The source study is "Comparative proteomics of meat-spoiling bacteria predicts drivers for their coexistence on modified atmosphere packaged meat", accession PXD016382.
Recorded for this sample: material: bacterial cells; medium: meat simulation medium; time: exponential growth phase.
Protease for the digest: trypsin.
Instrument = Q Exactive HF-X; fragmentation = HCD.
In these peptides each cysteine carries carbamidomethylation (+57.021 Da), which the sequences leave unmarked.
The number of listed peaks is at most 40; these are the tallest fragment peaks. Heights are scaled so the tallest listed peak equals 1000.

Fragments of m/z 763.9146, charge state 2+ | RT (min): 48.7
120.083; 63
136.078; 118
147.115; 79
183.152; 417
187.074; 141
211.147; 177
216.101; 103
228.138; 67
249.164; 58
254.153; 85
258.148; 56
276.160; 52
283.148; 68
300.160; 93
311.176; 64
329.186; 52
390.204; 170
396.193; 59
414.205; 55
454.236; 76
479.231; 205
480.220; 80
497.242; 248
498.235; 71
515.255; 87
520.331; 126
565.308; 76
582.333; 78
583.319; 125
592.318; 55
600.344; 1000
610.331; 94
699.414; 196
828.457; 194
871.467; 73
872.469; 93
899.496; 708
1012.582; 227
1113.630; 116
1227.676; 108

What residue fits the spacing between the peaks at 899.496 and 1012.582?
Measured gap 113.086 versus residue mass 113.084: a match to leucine or isoleucine (L/I).

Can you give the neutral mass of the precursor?
Neutral mass = 2 × (m/z − 1.00728) = 1525.815 Da.

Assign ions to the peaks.
147.115 (y1) | 183.152 (int(PL-CO)) | 187.074 (b2) | 211.147 (int(PL)) | 216.101 (int(NT)) | 228.138 (int(IN)) | 258.148 (y2-H2O) | 276.160 (y2) | 300.160 (b3) | 311.176 (int(INT-H2O)) | 329.186 (int(INT)) | 390.204 (y3) | 396.193 (b4-H2O) | 414.205 (b4) | 454.236 (int(PLNE)) | 497.242 (b5-H2O) | 515.255 (b5) | 582.333 (y5-H2O) | 583.319 (y5-NH3) | 600.344 (y5) | 610.331 (b6-H2O) | 699.414 (y6) | 828.457 (y7) | 899.496 (y8) | 1012.582 (y9) | 1113.630 (y10) | 1227.676 (y11)

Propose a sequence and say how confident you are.
EGINTIAEVPLNEK
Probability: 0.99
Alternative assignments: none found

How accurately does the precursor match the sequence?
We calculate m/z 763.9067, so the error is +10.4 ppm.

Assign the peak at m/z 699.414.
It is y6 at m/z 699.414: the last 6 residues (VPLNEK), charge 1+.

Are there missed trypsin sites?
No, none.